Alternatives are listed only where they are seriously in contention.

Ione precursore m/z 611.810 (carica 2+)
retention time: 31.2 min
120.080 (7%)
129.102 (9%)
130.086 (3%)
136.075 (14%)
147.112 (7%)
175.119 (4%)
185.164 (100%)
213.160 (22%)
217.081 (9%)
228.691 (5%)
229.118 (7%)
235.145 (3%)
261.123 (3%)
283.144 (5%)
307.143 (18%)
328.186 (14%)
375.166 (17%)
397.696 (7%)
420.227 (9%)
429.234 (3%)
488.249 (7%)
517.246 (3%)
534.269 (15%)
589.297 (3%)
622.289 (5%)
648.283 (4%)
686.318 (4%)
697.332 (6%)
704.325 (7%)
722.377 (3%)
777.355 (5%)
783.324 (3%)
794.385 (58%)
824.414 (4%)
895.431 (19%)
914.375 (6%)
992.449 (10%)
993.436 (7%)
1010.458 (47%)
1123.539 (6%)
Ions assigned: 147.112 -> y1 +K, 307.143 -> y2 +C[+57.0215], 420.227 -> y3 +L, 534.269 -> y4 +N, 697.332 -> y5 +Y, 794.385 -> y6 +P, 397.696 -> y6^2+, 895.431 -> y7 +T, 1010.458 -> y8 +D, 1123.539 -> y9 +I, 213.160 -> b2 +VI, 328.186 -> b3 +D, 429.234 -> b4 +T, 129.102 -> y1-18, 130.086 -> y1-17, 517.246 -> y4-17, 777.355 -> y6-17, 992.449 -> y8-18, 993.436 -> y8-17, 185.164 -> a2, 217.081 -> internal DT, 229.118 -> internal ID, 261.123 -> internal PY, 375.166 -> internal PYN, 488.249 -> internal PYNL, 648.283 -> internal PYNLC[+57.0215], 136.075 -> immonium Y
Rank 1: VIDTPYNLC[+57.0215]K
Assignment confidence: secure
Mods: carbamidomethylation on C9 | Calculated mass: 1221.6064 Da | Matched intensity: 88% | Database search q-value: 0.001 | Order not shown by the fragments: none

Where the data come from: Digested with trypsin. For these measurements the instrument was Q Exactive HF and fragmentation was done by HCD.